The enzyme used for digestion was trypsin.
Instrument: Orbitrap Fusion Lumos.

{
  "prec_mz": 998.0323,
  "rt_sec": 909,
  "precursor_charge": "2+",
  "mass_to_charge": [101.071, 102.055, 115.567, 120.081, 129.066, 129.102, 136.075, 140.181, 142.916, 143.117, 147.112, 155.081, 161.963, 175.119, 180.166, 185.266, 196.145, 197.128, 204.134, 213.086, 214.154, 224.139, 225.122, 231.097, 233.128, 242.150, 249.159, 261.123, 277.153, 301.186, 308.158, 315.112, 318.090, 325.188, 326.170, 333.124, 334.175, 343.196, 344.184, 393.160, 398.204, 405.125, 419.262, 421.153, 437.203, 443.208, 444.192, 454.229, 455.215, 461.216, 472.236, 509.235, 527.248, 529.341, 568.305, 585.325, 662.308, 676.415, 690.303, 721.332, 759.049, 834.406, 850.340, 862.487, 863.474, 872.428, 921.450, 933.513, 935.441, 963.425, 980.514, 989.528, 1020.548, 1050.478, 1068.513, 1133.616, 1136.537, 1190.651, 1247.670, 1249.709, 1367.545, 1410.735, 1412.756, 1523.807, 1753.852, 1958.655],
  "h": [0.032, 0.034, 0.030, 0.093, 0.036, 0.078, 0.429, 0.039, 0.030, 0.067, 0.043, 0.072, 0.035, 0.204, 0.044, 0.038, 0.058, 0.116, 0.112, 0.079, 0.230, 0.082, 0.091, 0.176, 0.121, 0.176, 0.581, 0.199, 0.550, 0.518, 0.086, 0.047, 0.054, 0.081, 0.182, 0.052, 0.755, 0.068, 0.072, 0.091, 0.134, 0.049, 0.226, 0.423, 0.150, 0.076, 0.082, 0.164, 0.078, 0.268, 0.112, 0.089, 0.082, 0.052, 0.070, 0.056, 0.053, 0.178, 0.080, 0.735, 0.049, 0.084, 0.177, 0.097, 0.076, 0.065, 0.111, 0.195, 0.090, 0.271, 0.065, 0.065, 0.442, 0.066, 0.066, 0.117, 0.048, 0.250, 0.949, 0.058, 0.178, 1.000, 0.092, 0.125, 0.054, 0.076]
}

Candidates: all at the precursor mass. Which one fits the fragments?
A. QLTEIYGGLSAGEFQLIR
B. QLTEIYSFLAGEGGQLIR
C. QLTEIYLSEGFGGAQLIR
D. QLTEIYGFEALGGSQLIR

QLTEIYGGLSAGEFQLIR, listed as A.

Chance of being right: 99%
Peak annotations: 175.119 [y(1) +R], 529.341 [y(4) +QLI], 676.415 [y(5) +F], 862.487 [y(7) +GE], 933.513 [y(8) +A], 1020.548 [y(9) +S], 1133.616 [y(10) +L], 1190.651 [y(11) +G], 1247.670 [y(12) +G], 1410.735 [y(13) +Y], 1523.807 [y(14) +I], 242.150 [b(2) +QL], 343.196 [b(3) +T], 472.236 [b(4) +E], 585.325 [b(5) +I], 224.139 [b(2)-H2O], 225.122 [b(2)-NH3], 325.188 [b(3)-H2O], 326.170 [b(3)-NH3], 454.229 [b(4)-H2O], 455.215 [b(4)-NH3], 568.305 [b(5)-NH3], 101.071 [a(1)], 214.154 [a(2)], 989.528 [precursor-NH3²⁺], 129.066 [int AG], 213.086 [int TE-H2O], 231.097 [int TE], 249.159 [int IY-CO], 277.153 [int IY], 334.175 [int IYG], 344.184 [int LTE], 102.055 [imm E], 120.081 [imm F], 136.075 [imm Y]